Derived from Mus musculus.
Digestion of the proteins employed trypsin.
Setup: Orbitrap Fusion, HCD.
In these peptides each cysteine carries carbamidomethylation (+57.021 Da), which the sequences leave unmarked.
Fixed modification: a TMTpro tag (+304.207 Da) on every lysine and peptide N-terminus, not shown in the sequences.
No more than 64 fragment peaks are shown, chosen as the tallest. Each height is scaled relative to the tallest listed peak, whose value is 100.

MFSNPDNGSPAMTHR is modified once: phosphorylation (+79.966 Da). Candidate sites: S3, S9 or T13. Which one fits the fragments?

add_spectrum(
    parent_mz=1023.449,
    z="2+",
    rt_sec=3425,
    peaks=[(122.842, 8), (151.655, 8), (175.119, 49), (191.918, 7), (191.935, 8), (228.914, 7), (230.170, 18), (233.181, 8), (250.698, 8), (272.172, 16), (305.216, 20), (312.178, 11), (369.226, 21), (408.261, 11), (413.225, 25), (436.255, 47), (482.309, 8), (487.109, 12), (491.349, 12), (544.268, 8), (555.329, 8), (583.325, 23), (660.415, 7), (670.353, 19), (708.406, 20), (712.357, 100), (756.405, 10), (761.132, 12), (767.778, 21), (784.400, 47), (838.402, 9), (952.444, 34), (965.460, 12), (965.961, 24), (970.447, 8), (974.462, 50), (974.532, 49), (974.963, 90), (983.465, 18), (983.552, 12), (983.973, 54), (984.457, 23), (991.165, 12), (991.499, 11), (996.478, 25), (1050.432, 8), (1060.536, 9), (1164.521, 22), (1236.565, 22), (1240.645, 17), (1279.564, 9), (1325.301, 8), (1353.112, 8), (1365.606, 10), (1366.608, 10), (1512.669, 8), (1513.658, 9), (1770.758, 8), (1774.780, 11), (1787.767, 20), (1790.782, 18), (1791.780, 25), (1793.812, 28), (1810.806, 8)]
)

The observation of y3+ at 413.225, y4+ at 544.268 and y6+ at 712.357 is consistent with S9 and inconsistent with T13. Supporting ion data: b3+ at 670.353, b4+ at 784.400 and b6+ at 996.478. Fit: S9, not S3. Position of the modification: S9. Written out: MFSNPDNGS(+79.97)PAMTHR.

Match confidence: 99%
Peaks accounted for: 175.119 = y1+, 312.178 = y2+, 413.225 = y3+, 544.268 = y4+, 712.357 = y6+, 436.255 = b1+, 583.325 = b2+, 670.353 = b3+, 784.400 = b4+, 996.478 = b6+, 838.402 = y8-H3PO4+, 952.444 = y9-H3PO4+, 1164.521 = y11-H3PO4+, 1365.606 = y13-H3PO4+, 1512.669 = y14-H3PO4+, 1236.565 = b9-H3PO4+, 408.261 = a1+, 555.329 = a2+, 756.405 = a4+, 974.462 = p-H3PO4++, 305.216 = tag ion, 974.963 = p-H3PO4++ isotope, 1366.608 = y13-H3PO4+ isotope